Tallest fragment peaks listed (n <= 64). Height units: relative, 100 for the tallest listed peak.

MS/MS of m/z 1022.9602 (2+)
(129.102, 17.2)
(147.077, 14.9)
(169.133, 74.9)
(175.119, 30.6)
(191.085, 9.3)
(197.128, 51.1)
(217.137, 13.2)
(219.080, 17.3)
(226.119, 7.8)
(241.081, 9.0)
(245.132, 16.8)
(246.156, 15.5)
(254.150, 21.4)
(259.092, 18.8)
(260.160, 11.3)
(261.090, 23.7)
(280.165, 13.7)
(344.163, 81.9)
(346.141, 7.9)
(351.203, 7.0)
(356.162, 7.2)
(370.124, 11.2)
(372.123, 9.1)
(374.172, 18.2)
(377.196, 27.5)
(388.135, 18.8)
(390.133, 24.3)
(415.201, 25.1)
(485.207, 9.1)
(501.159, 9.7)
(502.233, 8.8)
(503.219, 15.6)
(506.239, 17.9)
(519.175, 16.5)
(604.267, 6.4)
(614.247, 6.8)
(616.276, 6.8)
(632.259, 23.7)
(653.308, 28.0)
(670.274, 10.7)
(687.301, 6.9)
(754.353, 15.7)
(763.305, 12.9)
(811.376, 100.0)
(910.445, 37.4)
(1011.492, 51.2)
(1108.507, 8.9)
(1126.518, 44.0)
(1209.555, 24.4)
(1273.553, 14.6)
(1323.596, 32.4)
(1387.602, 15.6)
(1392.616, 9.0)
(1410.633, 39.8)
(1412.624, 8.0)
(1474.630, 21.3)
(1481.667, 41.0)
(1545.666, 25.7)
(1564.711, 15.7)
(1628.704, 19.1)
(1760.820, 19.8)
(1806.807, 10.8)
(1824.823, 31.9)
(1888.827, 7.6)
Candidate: GVPVM(ox)ASNM(ox)DTVGTFEMAR, probability 99%
Modifications: oxidation on M5 and oxidation on M9 | Molecular formula: C84H137N23O30S3 | Calculated mass: 2043.9064 Da | Precursor mass error: -0.3 ppm | Matched intensity: 60% | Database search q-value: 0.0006
Ions assigned: y1 at 175.119, y2 at 246.156, y3 at 377.196, y4 at 506.239, y5 at 653.308, y6 at 754.353, y7 at 811.376, y8 at 910.445, y9 at 1011.492, y10 at 1126.518, y11 at 1273.553, y12 at 1387.602, y13 at 1474.630, y14 at 1545.666, y17 at 1888.827, b3 at 254.150, b14 at 1392.616, y10-H2O at 1108.507, y11-CH4SO at 1209.555, y12-CH4SO at 1323.596, y13-CH4SO at 1410.633, y14-CH4SO at 1481.667, y15-CH4SO at 1628.704, y17-CH4SO at 1824.823, b18-CH4SO at 1806.807, a2 at 129.102, internal PVM(ox) at 344.163, internal PVM(ox)A at 415.201, internal PVM(ox)AS at 502.233, internal PVM(ox)ASN at 616.276

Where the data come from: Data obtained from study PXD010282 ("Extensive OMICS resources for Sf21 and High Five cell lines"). The study covers Spodoptera frugiperda and Trichoplusia ni. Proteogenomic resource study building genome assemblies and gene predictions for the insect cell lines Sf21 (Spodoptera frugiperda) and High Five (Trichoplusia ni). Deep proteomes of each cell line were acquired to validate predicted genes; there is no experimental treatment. The sample: strain: Sf21; material: cells; extract: tryptic peptides, high pH reversed-phase prefractionated; method: MaxQuant Andromeda peak list, HCD FTMS. The protease used was trypsin. Fragment m/z values are singly charged equivalents where a charge could be assigned, and as recorded otherwise.